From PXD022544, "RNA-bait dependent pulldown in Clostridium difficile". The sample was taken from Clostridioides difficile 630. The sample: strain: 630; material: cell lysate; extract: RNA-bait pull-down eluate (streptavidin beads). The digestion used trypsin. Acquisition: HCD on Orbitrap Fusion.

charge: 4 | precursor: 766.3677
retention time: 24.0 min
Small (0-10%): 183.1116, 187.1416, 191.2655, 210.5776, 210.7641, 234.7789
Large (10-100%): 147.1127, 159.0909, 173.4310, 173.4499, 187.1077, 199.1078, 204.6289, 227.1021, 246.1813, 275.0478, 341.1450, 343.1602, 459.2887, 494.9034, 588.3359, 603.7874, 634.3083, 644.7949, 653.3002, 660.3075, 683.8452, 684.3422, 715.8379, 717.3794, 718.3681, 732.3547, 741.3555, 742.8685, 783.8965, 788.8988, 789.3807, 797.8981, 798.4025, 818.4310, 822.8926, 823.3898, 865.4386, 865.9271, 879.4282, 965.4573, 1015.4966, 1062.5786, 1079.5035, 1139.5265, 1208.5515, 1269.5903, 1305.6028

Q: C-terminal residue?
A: That is lysine (K).

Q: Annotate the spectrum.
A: 147.1127 [y1], 159.0909 [imm W], 199.1078 [int PE-CO], 227.1021 [int PE], 246.1813 [y2], 341.1450 [int PEN], 343.1602 [int DVQ], 459.2887 [y4], 588.3359 [y5], 634.3083 [b10++], 644.7949 [y11-NH3++], 653.3002 [y11++], 660.3075 [b5], 683.8452 [b11++], 684.3422 [b11++ 13C], 717.3794 [y6], 732.3547 [b12-H2O++], 741.3555 [b12++], 788.8988 [b13-H2O++], 789.3807 [b13-NH3++], 797.8981 [b13++], 798.4025 [b13++ 13C], 818.4310 [y7], 879.4282 [b14++], 965.4573 [y8], 1079.5035 [y9], 1208.5515 [y10], 1305.6028 [y11]

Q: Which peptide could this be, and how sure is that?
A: KWSEEHKDVQVDIYPENM(+15.99)TEENVVK, 99%